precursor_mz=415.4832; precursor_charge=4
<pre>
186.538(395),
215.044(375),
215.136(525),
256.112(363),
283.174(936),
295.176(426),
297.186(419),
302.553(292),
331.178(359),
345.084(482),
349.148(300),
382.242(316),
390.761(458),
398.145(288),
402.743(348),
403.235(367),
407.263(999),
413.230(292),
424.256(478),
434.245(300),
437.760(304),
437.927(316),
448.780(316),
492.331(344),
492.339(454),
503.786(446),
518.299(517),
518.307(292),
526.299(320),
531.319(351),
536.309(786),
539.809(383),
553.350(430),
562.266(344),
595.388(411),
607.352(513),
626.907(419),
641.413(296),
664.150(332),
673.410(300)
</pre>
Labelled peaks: y3+ (407.263), y4+ (536.309), y5+ (607.352), y9++ (531.319), b8++ (413.230), y4-H2O+ (518.299), y5-H2O++ (295.176)
Proposed peptides: {"EGEPGKKVNLAELFK": "probable"}
Share of listed intensity explained: 23%
Protein: Peroxiredoxin-5, mitochondrial (Prdx5, P99029)
Species: Mus musculus
Observed mass: 1657.904 Da
Order not fixed by the main ion series: E1-K6, K7-V8, N9-L10, L13-K15

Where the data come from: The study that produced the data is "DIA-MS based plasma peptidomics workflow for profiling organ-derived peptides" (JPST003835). The sample analysed here came from Mus musculus. No protease step here; the peptides were measured undigested. MS instrument: timsTOF HT.